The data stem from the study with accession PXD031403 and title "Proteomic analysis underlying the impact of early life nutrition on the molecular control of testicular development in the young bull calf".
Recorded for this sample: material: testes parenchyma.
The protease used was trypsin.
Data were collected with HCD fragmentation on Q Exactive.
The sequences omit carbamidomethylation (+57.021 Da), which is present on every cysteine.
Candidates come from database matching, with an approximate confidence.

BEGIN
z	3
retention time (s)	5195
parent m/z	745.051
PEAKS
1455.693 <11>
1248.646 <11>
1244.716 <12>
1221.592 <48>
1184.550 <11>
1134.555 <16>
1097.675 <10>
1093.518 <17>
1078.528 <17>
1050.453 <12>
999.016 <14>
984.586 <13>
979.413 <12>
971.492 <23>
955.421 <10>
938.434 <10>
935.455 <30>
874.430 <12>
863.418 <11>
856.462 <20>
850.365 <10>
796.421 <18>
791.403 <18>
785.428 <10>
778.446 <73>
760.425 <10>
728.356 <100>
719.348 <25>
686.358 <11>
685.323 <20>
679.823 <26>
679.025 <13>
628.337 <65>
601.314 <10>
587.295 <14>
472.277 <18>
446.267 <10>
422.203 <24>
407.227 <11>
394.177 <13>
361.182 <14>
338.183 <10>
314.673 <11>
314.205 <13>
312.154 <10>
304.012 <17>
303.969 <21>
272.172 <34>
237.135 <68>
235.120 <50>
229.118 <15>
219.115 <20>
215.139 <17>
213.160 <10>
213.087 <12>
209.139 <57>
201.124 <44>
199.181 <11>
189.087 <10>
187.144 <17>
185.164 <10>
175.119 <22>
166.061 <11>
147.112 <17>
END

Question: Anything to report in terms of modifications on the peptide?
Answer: No.

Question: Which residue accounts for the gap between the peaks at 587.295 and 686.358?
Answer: The spacing of 99.063 matches valine (V), whose residue mass is 99.068.

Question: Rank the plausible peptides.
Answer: HVTVLLDPHSYDAVVWEPR
Est. probability: 99%

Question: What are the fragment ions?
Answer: y1+ = 175.119 | y2+ = 272.172 | y4+ = 587.295 | y5+ = 686.358 | y6+ = 785.428 | y7+ = 856.462 | y8+ = 971.492 | y9+ = 1134.555 | y10+ = 1221.592 | y11++ = 679.823 | y12+ = 1455.693 | y12++ = 728.356 | y17++ = 999.016 | b2+ = 237.135 | b3+ = 338.183 | b7+ = 778.446 | y12-H2O++ = 719.348 | b7-H2O+ = 760.425 | a2+ = 209.139 | int VL-CO = 185.164 | int VT = 201.124 | int DP = 213.087 | int VL = 213.160 | int LD = 229.118 | int PH = 235.120 | int TVL = 314.205

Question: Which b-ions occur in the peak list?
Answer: b2, b3 and b7.

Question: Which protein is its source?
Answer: Prostacyclin synthase (PTGIS, Q29626), residues 73 to 91.